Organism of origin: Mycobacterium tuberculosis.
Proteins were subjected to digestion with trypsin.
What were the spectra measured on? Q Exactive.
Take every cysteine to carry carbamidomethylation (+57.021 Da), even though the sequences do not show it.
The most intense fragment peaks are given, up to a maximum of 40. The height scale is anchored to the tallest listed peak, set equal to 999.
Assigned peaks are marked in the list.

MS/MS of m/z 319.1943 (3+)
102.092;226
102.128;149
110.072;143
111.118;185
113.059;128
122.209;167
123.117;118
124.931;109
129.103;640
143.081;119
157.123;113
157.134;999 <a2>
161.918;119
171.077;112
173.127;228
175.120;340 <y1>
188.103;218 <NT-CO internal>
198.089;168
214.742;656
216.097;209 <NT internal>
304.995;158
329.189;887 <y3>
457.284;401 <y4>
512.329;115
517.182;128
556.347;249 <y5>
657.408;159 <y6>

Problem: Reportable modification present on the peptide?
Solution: No, none.

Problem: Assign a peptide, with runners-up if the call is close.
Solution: AINTVKPGR
Conf.: firm

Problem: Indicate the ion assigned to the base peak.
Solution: The ion observed at m/z 157.134 is a2. It represents the first 2 residues (AI), charge 1+, minus CO.

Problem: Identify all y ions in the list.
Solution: y1, y3, y4, y5 and y6.

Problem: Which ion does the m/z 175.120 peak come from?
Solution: The ion y1 accounts for m/z 175.120: the last residue (R), charge 1+.